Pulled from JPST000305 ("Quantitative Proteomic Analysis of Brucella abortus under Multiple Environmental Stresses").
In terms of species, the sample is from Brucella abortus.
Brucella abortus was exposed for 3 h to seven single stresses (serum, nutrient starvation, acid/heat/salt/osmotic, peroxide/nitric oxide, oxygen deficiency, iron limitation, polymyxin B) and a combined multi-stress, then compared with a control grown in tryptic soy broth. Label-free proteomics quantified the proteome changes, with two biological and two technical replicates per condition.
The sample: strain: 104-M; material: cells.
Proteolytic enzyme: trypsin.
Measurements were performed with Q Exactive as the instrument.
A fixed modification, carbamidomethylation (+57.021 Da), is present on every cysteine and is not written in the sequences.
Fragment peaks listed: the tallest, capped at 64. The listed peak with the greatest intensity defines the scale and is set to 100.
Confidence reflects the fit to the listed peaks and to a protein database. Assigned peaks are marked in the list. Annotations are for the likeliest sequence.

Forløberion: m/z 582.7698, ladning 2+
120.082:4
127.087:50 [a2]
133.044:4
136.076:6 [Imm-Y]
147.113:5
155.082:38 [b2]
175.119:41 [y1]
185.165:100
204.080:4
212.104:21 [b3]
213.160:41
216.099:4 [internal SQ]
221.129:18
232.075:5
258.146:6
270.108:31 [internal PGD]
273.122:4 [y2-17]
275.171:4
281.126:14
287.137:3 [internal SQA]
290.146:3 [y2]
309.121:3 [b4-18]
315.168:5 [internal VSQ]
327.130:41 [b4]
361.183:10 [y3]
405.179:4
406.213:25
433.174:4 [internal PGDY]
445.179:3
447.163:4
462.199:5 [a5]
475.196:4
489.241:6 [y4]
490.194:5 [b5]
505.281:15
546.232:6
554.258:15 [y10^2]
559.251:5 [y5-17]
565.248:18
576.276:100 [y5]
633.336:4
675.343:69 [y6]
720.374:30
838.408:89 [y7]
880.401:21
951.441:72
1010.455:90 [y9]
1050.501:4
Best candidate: GPGDYVSQADR
Estimated probability: 0.99
Modified residues: none | Error: +3.7 ppm | Intensity explained: 61% | Cleavages seen: 10 of 10 | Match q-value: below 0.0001 | From protein: Inositol-1-monophosphatase (BruAb1_1696, Q57BG9) | Protein's organism: Brucella abortus | Measured neutral mass: 1163.525 Da | Order not shown by the fragments: none